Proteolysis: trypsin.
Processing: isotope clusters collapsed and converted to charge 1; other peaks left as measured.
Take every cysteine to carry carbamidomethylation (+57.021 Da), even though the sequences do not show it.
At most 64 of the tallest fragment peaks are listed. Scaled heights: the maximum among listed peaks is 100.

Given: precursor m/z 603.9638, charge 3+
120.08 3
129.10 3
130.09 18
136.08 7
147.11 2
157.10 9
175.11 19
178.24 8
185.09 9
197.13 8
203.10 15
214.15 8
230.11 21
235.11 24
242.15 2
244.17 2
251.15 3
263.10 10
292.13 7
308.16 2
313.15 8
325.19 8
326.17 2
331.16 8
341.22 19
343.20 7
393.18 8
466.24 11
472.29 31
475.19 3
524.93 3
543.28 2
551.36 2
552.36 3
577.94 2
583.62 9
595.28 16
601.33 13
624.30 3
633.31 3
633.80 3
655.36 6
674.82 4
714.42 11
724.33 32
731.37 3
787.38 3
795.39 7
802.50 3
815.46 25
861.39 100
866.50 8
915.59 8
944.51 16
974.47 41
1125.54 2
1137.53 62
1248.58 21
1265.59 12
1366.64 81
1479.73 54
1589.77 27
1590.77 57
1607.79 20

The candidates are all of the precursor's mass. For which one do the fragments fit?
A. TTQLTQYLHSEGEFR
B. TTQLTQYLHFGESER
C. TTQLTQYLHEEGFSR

C, namely TTQLTQYLHEEGFSR. The b and y ion matches total 11 for A, 11 for B and 13 for C.

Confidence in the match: 0.99
Fragment annotation: 466.24 is y_4, 595.28 is y_5, 724.33 is y_6, 861.39 is y_7, 974.47 is y_8, 1137.53 is y_9, 1265.59 is y_10, 633.31 is y_10++, 1366.64 is y_11, 1479.73 is y_12, 1607.79 is y_13, 203.10 is b_2, 331.16 is b_3, 1248.58 is y_10-NH3, 624.30 is y_10-H2O++, 674.82 is y_11-H2O++, 731.37 is y_12-H2O++, 1589.77 is y_13-H2O, 1590.77 is y_13-NH3, 795.39 is y_13-H2O++, 185.09 is b_2-H2O, 313.15 is b_3-H2O, 175.11 is a_2, 214.15 is internal-QL-CO, 230.11 is internal-TQ, 235.11 is internal-FS, 242.15 is internal-QL, 251.15 is internal-LH, 292.13 is internal-QY, 325.19 is internal-TQL-H2O, 343.20 is internal-TQL, 393.18 is internal-TQY, 120.08 is immonium F, 136.08 is immonium Y